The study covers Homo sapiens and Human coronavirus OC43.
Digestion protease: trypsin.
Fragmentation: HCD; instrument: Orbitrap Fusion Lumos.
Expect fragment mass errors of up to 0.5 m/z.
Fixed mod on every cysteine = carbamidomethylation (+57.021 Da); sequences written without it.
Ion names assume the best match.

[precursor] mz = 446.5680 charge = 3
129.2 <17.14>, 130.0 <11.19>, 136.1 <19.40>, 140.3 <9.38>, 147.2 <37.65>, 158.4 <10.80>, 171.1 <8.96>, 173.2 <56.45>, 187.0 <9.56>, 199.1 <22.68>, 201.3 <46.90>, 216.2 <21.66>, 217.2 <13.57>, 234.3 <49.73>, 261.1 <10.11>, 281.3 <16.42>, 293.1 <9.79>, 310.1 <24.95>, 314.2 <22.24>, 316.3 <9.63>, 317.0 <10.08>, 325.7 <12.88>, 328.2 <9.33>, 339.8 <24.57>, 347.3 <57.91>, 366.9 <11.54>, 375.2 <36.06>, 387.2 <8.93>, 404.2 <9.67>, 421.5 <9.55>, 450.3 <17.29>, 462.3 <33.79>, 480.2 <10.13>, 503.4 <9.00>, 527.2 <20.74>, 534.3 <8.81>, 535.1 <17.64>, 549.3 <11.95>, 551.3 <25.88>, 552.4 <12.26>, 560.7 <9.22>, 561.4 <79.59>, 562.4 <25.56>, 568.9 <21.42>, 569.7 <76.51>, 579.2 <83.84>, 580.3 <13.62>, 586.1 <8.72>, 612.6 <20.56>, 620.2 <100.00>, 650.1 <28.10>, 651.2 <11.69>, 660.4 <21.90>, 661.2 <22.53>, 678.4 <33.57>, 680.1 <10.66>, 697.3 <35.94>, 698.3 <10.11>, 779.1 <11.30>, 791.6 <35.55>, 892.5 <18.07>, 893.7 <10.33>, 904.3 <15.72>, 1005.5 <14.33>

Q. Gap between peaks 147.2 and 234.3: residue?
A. Observed difference: 87.1. Matching residue: serine (S). Residue mass: 87.0.

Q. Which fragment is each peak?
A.
  147.2 y1
  234.3 y2
  347.3 y3
  216.2 b2
  129.2 y1-H2O
  199.1 b2-NH3
  375.2 y9+++ or y6++

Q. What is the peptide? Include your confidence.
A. {"SQMLKQM[Oxidation]QLSK": "fairly high, 85%", "SQM[Oxidation]LKQMQLSK": "very low, 10%"}
The site of the modification is ambiguous.

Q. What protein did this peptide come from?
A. Solute carrier family 12 member 7 (SLC12A7, Q9Y666, Homo sapiens), residues 933 to 943.

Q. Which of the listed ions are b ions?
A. b2.

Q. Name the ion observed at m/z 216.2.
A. The ion at m/z 216.2 is b2, corresponding to the first 2 residues (SQ), charge 1+.

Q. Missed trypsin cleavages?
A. Cleavage did not occur after K5; the total is 1.